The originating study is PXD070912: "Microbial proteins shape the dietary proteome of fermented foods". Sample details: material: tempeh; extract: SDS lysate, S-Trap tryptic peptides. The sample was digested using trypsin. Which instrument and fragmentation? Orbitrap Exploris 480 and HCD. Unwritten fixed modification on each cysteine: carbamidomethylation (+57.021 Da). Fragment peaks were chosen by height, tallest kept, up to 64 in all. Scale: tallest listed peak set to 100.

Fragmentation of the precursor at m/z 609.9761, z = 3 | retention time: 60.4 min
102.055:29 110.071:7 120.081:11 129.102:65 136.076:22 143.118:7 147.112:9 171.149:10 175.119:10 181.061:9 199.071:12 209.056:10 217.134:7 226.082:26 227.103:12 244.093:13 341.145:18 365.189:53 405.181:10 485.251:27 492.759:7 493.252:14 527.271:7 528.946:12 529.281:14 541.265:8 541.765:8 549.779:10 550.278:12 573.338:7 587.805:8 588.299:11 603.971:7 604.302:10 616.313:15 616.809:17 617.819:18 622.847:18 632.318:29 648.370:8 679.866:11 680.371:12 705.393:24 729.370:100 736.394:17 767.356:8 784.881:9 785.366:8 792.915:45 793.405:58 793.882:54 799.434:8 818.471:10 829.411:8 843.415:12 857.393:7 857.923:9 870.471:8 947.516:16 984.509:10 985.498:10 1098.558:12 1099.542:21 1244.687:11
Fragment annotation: 147.112 y(1) +K; 648.370 y(5); 705.393 y(6) +G; 818.471 y(7) +L; 947.516 y(8) +E; 1244.687 y(11) +PSI; 622.847 y(11)(2+); 679.866 y(12)(2+) +N; 792.915 y(14)(2+) +PE; 528.946 y(14)(3+); 244.093 b(2) +EN; 341.145 b(3) +P; 129.102 y(1)-H2O; 226.082 b(2)-H2O; 102.055 a(1); 603.971 precursor-H2O(3+); 604.302 precursor-NH3(3+); 120.081 imm. F; 529.281 y(14)(3+)+i; 680.371 y(12)(2+)+i
First choice: ENPENPSIELGPEFKK [99%]
Chemical formula: C81H126N20O28; Monoisotopic mass: 1826.9050 Da; Intensity explained: 34%; Order not shown by the fragments: E1-N2, P6-I8, P12-K15
Further peaks fit a co-eluting peptide: LKVREDENNPFYFR (3+), giving 175.119 y(1); 485.251 y(3); 632.318 y(4); 729.370 y(5); 843.415 y(6); 870.471 b(7); 984.509 b(8); 1098.558 b(9)